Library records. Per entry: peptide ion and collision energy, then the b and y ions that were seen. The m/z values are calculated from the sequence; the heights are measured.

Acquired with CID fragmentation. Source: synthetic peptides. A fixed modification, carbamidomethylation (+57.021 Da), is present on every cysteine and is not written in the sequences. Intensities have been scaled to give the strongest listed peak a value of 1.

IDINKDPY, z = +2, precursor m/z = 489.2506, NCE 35
<pre>
182.081:0.07 <y1>
229.118:0.47 <b2>
279.134:0.68 <y2>
342.202:0.11 <b3>
350.187:0.02 <b6++>
375.195:0.25 <y6++>
394.161:0.10 <y3>
398.714:0.16 <b7++>
432.709:0.02 <y7++>
456.245:0.07 <b4>
522.256:0.16 <y4>
584.340:0.08 <b5>
636.299:0.64 <y5>
699.367:0.68 <b6>
749.383:1.00 <y6>
796.420:0.12 <b7>
864.410:0.25 <y7>
</pre>

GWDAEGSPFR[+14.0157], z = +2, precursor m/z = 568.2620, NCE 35
<pre>
189.135:0.05 <y1>
244.108:0.05 <b2>
359.135:0.07 <b3>
430.172:0.05 <b4>
433.256:0.09 <y3>
446.712:0.02 <y8++>
520.288:0.07 <y4>
539.751:0.07 <y9++>
559.215:1.00 <b5>
577.309:0.23 <y5>
616.236:0.04 <b6>
703.268:0.05 <b7>
706.352:0.12 <y6>
777.389:0.07 <y7>
892.416:0.08 <y8>
947.389:0.06 <b9>
</pre>

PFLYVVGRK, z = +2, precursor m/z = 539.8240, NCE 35
<pre>
245.128:0.64 <b2>
303.214:0.03 <y2>
358.213:0.45 <b3>
360.235:0.30 <y3>
361.221:0.05 <y6++>
417.763:0.21 <y7++>
459.304:0.50 <y4>
466.771:0.16 <b8++>
491.298:0.24 <y8++>
521.276:0.27 <b4>
558.372:0.60 <y5>
620.344:0.23 <b5>
719.413:0.14 <b6>
721.436:1.00 <y6>
834.520:0.82 <y7>
932.535:0.11 <b8>
981.588:0.09 <y8>
</pre>

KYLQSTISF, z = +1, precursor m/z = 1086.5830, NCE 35
<pre>
405.250:0.05 <b3>
533.308:0.06 <b4>
620.340:0.07 <b5>
682.341:0.03 <y6>
721.388:0.13 <b6>
795.425:0.04 <y7>
834.472:1.00 <b7>
921.504:0.40 <b8>
958.488:0.02 <y8>
</pre>